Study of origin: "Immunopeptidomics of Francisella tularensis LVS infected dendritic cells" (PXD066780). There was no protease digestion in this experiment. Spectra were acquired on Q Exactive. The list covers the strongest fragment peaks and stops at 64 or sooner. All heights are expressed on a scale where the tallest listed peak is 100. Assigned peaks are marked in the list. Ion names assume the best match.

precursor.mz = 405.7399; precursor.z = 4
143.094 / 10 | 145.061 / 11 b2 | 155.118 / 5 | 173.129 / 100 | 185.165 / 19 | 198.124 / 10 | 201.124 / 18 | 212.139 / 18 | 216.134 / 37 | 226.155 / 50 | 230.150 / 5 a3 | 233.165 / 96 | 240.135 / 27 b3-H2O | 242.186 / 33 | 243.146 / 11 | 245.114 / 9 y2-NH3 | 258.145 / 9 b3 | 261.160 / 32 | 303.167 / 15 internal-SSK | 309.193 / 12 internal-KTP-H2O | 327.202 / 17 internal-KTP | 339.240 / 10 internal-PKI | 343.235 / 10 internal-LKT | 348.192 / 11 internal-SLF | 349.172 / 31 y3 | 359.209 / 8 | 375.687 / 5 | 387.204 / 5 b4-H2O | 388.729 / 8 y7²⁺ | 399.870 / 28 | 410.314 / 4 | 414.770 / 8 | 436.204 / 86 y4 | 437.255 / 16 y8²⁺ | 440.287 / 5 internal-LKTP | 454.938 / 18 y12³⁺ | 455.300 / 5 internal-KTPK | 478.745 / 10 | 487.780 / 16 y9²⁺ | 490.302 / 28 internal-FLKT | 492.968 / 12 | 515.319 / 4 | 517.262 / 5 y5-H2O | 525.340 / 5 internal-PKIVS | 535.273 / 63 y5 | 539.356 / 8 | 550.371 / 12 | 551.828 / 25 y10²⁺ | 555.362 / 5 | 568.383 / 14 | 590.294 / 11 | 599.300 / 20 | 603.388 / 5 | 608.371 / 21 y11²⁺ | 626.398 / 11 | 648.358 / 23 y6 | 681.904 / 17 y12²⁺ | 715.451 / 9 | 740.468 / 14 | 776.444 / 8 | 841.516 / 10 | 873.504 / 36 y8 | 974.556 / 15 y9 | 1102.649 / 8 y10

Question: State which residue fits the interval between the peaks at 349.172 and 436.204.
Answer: That is a gap of 87.032, so it matches serine (S) (residue mass 87.032).

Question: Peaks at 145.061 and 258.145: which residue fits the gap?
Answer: The distance between the peaks is 113.084, which fits the residue mass of leucine or isoleucine (L/I), 113.084.

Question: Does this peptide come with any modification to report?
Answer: No, nothing to report.

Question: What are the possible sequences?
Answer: GSLFLKTPKIVSSKD (99%)

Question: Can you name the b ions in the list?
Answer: b2 and b3.

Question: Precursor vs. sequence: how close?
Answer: The error is +0.7 ppm, given a calculated m/z of 405.7396.